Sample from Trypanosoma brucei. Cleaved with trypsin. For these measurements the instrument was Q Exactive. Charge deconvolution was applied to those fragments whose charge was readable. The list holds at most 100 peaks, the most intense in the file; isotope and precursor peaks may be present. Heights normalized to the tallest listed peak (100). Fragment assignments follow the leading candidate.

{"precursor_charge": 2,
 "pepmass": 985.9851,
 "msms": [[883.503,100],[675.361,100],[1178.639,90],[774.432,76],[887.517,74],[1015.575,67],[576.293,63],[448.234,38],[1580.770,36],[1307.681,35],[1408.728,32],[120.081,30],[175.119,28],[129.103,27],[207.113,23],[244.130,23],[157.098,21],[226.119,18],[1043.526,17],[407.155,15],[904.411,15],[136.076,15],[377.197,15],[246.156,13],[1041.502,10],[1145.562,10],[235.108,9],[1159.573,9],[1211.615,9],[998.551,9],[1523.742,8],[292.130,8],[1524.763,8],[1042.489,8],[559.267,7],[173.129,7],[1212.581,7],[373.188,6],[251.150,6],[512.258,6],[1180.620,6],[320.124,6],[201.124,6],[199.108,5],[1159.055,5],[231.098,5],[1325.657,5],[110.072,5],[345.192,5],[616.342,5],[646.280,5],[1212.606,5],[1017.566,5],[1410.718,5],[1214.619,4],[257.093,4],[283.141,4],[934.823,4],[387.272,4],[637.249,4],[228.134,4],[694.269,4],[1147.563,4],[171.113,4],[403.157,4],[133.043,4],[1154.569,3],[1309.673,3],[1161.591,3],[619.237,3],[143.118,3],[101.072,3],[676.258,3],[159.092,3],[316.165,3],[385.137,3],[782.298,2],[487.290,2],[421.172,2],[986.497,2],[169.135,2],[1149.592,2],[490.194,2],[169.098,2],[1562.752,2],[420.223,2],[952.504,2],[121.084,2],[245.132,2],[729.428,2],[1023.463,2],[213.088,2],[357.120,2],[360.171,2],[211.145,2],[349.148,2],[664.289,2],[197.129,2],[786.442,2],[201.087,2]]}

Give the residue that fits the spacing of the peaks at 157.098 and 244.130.
The match is serine (S): gap 87.032, residue mass 87.032.

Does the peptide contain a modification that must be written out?
No reportable modification.

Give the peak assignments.
y1 175.119, y2 246.156, y3 377.197, y4 448.234, y5 576.293, y6 675.361, y7 774.432, y8 887.517, y9 1015.575, y10 1178.639, y11 1307.681, y12 1408.728, y14 1580.770, b2 157.098, b3 244.130, b7 664.289, b14 1523.742, y3-NH3 360.171, y5-NH3 559.267, y9-NH3 998.551, b3-H2O 226.119, b4-H2O 373.188, b7-H2O 646.280, a2 129.103, int(SF-CO) 207.113, int(TE-H2O) 213.088, int(VQ) 228.134, int(TE) 231.098, int(SF) 235.108, int(YQ) 292.130, int(FGD) 320.124, int(SFGD) 407.155, int(EYQ) 421.172, immonium Q 101.072, immonium F 120.081, immonium Y 136.076, immonium F isotope 121.084, b3 isotope 245.132

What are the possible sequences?
GVSFGDTEYQLVVQAMAR [0.99]

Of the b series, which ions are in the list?
b2, b3, b7 and b14.

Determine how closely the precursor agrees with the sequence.
The expected m/z is 985.9857, making the error -0.6 ppm.

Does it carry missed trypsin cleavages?
Zero missed sites.

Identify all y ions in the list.
y1, y2, y3, y4, y5, y6, y7, y8, y9, y10, y11, y12 and y14.